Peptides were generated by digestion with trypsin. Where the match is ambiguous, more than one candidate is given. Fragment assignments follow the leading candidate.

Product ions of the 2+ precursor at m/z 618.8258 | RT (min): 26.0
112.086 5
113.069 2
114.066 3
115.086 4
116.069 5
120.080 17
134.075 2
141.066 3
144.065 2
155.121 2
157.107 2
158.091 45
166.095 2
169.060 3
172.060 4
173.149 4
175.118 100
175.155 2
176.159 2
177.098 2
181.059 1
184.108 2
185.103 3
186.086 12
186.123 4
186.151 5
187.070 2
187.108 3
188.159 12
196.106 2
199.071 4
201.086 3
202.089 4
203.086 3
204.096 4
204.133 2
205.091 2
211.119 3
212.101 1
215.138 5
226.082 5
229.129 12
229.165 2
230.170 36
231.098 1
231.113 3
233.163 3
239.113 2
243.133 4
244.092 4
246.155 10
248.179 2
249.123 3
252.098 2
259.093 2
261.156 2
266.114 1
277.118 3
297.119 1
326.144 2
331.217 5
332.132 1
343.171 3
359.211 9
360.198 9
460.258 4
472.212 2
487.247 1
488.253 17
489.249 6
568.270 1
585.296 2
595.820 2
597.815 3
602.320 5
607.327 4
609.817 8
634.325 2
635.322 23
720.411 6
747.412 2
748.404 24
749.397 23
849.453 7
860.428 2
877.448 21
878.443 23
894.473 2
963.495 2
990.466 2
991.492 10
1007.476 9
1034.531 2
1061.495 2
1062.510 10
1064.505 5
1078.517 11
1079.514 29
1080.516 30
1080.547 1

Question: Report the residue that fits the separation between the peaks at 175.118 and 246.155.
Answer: The peaks are 71.037 apart, matching alanine (A) with residue mass 71.037.

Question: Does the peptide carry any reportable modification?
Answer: Yep: a TMT 6/10/11-plex tag on the N-terminus.

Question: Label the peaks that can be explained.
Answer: 175.118 is y1, 246.155 is y2, 360.198 is y3, 602.320 is y5, 749.397 is y6, 878.443 is y7, 359.211 is b1, 488.253 is b2, 635.322 is b3, 748.404 is b4, 877.448 is b5, 991.492 is b6, 157.107 is y1-H2O, 158.091 is y1-NH3, 229.129 is y2-NH3, 343.171 is y3-NH3, 472.212 is y4-NH3, 585.296 is y5-NH3, 860.428 is y7-H2O, 331.217 is a1, 460.258 is a2, 607.327 is a3, 720.411 is a4, 849.453 is a5, 963.495 is a6, 609.817 is prec-H2O++, 186.086 is int(NA), 215.138 is int(LE-CO), 226.082 is int(EN-H2O), 243.133 is int(LE), 244.092 is int(EN), 249.123 is int(EF-CO), 277.118 is int(EF), 112.086 is immonium R-NH3, 120.080 is immonium F, 230.170 is intact tag

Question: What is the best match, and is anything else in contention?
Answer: (tmt)-EEFLENAR, secure

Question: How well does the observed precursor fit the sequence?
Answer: Using the theoretical m/z of 618.8247, one obtains an error of +1.7 ppm.

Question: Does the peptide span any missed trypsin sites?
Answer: None.